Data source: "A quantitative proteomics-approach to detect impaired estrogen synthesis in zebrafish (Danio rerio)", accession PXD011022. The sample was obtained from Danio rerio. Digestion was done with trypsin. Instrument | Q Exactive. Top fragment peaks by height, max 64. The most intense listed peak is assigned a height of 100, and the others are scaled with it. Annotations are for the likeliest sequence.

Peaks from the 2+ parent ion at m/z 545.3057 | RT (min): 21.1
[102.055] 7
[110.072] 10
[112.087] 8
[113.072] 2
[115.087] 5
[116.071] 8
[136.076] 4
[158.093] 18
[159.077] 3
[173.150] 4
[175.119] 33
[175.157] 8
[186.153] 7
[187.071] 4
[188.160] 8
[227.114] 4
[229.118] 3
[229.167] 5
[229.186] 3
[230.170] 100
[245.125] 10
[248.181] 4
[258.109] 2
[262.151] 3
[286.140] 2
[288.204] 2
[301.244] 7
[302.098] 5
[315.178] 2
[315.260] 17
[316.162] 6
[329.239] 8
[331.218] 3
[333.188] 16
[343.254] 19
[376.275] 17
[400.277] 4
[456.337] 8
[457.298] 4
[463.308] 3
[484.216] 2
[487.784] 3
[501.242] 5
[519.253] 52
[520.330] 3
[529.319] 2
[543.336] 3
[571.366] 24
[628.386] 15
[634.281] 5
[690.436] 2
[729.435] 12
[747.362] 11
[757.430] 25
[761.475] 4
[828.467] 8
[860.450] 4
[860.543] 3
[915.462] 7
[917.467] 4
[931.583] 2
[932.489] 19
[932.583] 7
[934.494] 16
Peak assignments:
y1 +R 175.12
y2 +S 262.15
y3 +A 333.19
y5 +GE 519.25
y6 +D 634.28
y7 +L 747.36
b1 +(+229.16)-L 343.25
b2 +L 456.34
b3 +D 571.37
b4 +G 628.39
b5 +E 757.43
b6 +A 828.47
y1-17 158.09
y2-17 245.13
y3-18 315.18
y3-17 316.16
y5-18 501.24
a1 315.26
a5 729.44
int AS 159.08
int GE 187.07
int LD 229.12
int GEA 258.11
int LDG 286.14
int DGE 302.10
imm. E 102.06
imm. R-17 112.09
intact tag 230.17
Assignment: (+229.16)-LLDGEASR - very high
Chemical formula: C43[13C]4H81N12[15N]O16
Monoisotopic mass: 1088.6029 Da
Precursor error: -5.5 ppm
Intensity explained: 68%
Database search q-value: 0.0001
Protein: Keratin 91 (krt91, Q6DHB6)
Residues: 406-413
Species: Danio rerio
Residues whose order the peaks leave open: none